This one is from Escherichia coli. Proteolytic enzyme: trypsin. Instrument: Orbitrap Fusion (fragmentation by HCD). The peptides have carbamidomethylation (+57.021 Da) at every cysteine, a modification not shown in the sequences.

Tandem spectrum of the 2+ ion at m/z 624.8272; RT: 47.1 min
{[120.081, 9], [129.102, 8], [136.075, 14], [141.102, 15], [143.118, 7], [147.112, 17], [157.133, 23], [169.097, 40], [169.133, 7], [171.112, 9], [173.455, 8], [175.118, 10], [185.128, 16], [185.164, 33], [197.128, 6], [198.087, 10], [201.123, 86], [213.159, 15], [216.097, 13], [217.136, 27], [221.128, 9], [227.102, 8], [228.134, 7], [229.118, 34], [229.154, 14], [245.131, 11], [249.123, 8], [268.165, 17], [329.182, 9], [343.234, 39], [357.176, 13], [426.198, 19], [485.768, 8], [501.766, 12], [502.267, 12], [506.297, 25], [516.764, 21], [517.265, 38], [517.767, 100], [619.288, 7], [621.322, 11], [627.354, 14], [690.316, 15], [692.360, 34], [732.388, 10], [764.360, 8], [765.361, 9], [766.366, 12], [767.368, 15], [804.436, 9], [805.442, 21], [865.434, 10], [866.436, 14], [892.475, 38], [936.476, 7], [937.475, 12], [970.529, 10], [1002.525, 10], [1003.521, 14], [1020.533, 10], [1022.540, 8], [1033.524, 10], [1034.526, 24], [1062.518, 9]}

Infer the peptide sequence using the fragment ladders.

The precursor appears at m/z 624.8272 with charge 2+; its neutral mass is 1247.640 Da.

y series read C-terminus first; origin at water plus a proton (19.018):
y1 147.112: +128.094 = K
y3 343.234: +196.122 = perhaps P + V (order unknown)
y4 506.297: +163.063 = Y
y5 621.322: +115.025 = D
y6 692.360: +71.038 = A
y7 805.442: +113.082 = L/I
y8 892.475: +87.033 = S
y9 1020.533: +128.058 = Q
From the final y ion to the full peptide (MH+): 228.11 = perhaps D + L/I, or E + V (order unknown)

b series from the N-terminal end, starting value H+ (1.007):
b2 229.118: +228.111 = perhaps D + L/I, or E + V, or M + P (order unknown)
b3 357.176: +128.058 = Q

Together the steps give {228.111}QSLADY{196.122}K, with each open stretch written as its mass. Each L may be isoleucine.

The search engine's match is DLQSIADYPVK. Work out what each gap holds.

DL weighs 228.111, for the gap of 228.111.
PV weighs 196.121, for the gap of 196.122.
Calculated mass 1247.640 Da; observed 1247.640 Da.

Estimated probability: 0.99
Assignments: 147.112 (y1), 343.234 (y3), 506.297 (y4), 621.322 (y5), 692.360 (y6), 805.442 (y7), 892.475 (y8), 1020.533 (y9), 229.118 (b2), 357.176 (b3), 129.102 (y1-H2O), 229.154 (y2-NH3), 1002.525 (y9-H2O), 501.766 (y9-H2O^2), 426.198 (b4-H2O), 201.123 (a2), 329.182 (a3), 136.075 (imm(Y)), 502.267 (y9-H2O^2 isotope)